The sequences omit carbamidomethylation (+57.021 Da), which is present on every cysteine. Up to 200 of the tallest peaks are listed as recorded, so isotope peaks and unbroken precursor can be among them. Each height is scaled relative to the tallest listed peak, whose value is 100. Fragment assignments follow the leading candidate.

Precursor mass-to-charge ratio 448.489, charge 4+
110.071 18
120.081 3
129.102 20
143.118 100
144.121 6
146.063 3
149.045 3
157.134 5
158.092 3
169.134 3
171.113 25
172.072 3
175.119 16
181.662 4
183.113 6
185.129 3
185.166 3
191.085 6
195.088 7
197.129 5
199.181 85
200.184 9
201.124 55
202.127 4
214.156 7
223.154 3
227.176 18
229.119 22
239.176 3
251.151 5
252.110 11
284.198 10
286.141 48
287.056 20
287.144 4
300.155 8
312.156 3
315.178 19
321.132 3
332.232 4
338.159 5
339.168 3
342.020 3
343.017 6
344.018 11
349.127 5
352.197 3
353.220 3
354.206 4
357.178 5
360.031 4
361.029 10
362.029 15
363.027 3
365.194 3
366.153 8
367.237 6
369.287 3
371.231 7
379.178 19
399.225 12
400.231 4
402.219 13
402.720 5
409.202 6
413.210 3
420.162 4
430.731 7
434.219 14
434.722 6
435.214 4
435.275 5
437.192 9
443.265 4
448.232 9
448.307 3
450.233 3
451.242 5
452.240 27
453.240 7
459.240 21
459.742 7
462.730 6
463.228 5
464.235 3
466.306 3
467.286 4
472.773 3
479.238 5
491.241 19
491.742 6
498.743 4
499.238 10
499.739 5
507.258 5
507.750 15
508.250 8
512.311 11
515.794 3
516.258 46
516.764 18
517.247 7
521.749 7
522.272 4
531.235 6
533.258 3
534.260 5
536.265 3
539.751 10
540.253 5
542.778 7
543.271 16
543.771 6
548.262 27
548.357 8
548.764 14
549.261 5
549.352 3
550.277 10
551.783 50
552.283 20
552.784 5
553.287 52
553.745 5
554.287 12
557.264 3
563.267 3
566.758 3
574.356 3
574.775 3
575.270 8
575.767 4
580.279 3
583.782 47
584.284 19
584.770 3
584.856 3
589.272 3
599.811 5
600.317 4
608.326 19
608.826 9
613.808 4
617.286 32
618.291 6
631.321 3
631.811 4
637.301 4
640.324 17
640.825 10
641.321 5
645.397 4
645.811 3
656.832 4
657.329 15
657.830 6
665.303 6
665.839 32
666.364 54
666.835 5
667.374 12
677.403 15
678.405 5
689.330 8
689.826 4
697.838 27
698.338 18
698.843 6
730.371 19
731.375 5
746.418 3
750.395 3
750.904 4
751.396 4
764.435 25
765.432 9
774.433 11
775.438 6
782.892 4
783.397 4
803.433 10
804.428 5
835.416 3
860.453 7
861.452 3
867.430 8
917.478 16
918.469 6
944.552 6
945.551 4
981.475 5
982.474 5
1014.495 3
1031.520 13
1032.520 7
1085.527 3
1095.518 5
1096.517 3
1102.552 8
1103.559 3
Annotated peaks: {"175.12": "y(1)", "379.18": "y(3)", "617.29": "y(5)", "730.37": "y(6)", "867.43": "y(7)", "434.22": "y(7)++", "462.73": "y(8)++", "981.48": "y(9)", "491.24": "y(9)++", "1095.52": "y(10)", "548.26": "y(10)++", "583.78": "y(11)++", "640.32": "y(12)++", "697.84": "y(13)++", "782.89": "y(15)++", "227.18": "b(2)", "284.20": "b(3)", "512.31": "b(5)", "158.09": "y(1)-NH3", "315.18": "y(3)-CH4SO", "452.24": "y(4)-CH4SO", "553.29": "y(5)-CH4SO", "357.18": "y(6)-NH3++", "803.43": "y(7)-CH4SO", "402.22": "y(7)-CH4SO++", "860.45": "y(8)-CH4SO", "430.73": "y(8)-CH4SO++", "917.48": "y(9)-CH4SO", "459.24": "y(9)-CH4SO++", "1031.52": "y(10)-CH4SO", "539.75": "y(10)-NH3++", "1102.55": "y(11)-CH4SO", "551.78": "y(11)-CH4SO++", "574.78": "y(11)-H2O++", "575.27": "y(11)-NH3++", "608.33": "y(12)-CH4SO++", "631.32": "y(12)-H2O++", "631.81": "y(12)-NH3++", "665.84": "y(13)-CH4SO++", "689.33": "y(13)-NH3++", "199.18": "a(2)", "252.11": "internal GGH", "286.14": "internal GLD", "300.16": "internal DLA", "365.19": "internal GGHL", "366.15": "internal NGGH", "399.23": "internal LGLD", "110.07": "Imm-H", "200.18": "a(2) 13C", "287.14": "internal GLD 13C", "400.23": "internal LGLD 13C", "402.72": "y(7)-CH4SO++ 13C", "434.72": "y(7)++ 13C", "453.24": "y(4)-CH4SO 13C", "459.74": "y(9)-CH4SO++ 13C", "463.23": "y(8)++ 13C", "491.74": "y(9)++ 13C", "540.25": "y(10)-NH3++ 13C", "548.76": "y(10)++ 13C", "549.26": "y(10)++ 13C2", "552.28": "y(11)-CH4SO++ 13C", "552.78": "y(11)-CH4SO++ 13C2", "554.29": "y(5)-CH4SO 13C", "575.77": "y(11)-NH3++ 13C", "584.28": "y(11)++ 13C", "608.83": "y(12)-CH4SO++ 13C", "618.29": "y(5) 13C", "640.83": "y(12)++ 13C", "641.32": "y(12)++ 13C2", "689.83": "y(13)-NH3++ 13C", "698.34": "y(13)++ 13C", "698.84": "y(13)++ 13C2", "731.38": "y(6) 13C", "783.40": "y(15)++ 13C", "861.45": "y(8)-CH4SO 13C", "982.47": "y(9) 13C", "1032.52": "y(10)-CH4SO 13C", "1096.52": "y(10) 13C", "1103.56": "y(11)-CH4SO 13C"}
Assignment: LLGLDLANGGHLTHGM[+15.9949]R, 99%
PTMs: oxidation on M16 | Chemical formula: C76H127N25O23S | Bond coverage: 13 of 16 | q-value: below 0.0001 | Protein: Serine hydroxymethyltransferase 1 (glyA1, P9WGI9) | Residues: 125-141 | Species: Mycobacterium tuberculosis | Measured neutral mass: 1789.927 Da | Residues the ladder does not order: T13-H14, G15-M16

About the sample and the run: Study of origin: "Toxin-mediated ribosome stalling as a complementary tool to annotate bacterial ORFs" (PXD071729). Taxon: Mycobacterium tuberculosis H37Rv. Proteins were cut into peptides with trypsin. Recorded on Orbitrap Eclipse.